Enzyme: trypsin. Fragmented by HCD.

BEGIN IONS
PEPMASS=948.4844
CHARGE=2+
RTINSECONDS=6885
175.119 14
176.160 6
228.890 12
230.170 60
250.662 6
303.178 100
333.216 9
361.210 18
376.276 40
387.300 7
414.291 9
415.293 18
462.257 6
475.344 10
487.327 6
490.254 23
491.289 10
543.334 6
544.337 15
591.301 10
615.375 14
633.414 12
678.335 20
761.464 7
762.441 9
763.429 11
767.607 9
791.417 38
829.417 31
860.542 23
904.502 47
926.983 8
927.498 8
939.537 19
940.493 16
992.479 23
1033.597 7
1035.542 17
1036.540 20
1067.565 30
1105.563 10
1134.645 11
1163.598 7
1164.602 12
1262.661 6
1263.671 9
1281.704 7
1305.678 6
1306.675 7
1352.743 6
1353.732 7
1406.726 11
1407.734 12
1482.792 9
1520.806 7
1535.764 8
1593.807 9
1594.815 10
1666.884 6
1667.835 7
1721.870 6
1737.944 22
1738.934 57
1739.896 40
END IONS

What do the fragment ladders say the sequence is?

The precursor m/z of 948.4844 at charge 2+ translates to a neutral mass of 1894.954 Da.

y series, read from the C-terminus, beginning at water plus a proton (19.018):
y1 175.119: +156.101 = R
y2 303.178: +128.059 = Q
y(n) 829.417: +526.239 = an open gap
y(n) 992.479: +163.062 = Y
y(n) 1105.563: +113.084 = L/I
y(n) 1305.678: +200.115 = a gap (could be L/I + S, or T + V, in either order)
y(n) 1406.726: +101.048 = T
y(n) 1535.764: +129.038 = E
Going from the last y ion to the whole peptide (MH+): 360.20 = M with the terminal +229.16

Reading from the N-terminal end, the b series starts at a proton (1.007):
b1 361.210: +360.203 = M with the terminal +229.16
b2 490.254: +129.044 = E
b3 591.301: +101.047 = T
b4 678.335: +87.034 = S
b5 791.417: +113.082 = L/I
b6 904.502: +113.085 = L/I
b7 1067.565: +163.063 = Y
b(n) 1593.807: +526.242 = an open gap
b(n) 1721.870: +128.063 = Q
Gap between the last b ion and the whole peptide (MH+, less water): 156.08 = R

Combined: (tmt)-METSLLY<gap 526.242>QR. These steps give only the mass of each gap. L = Leu or Ile.

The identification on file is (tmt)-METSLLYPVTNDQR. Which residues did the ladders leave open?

526.242 = PVTND (calculated 526.239)
Total: 1894.966 Da calculated, 1894.954 Da from the precursor.

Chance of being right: 0.90
Marked peaks: y(1) (175.119), intact tag (230.170), y(2) (303.178), a(1) (333.216), b(1) (361.210), a(2) (462.257), b(2) (490.254), b(3) (591.301), b(4) (678.335), b(5) (791.417), y(7) (829.417), b(6) (904.502), y(8) (992.479), b(7) (1067.565), y(9) (1105.563), y(11) (1305.678), y(11) isotope (1306.675), y(12) (1406.726), y(12) isotope (1407.734), y(13) (1535.764), b(12) (1593.807), b(12) isotope (1594.815), b(13) (1721.870)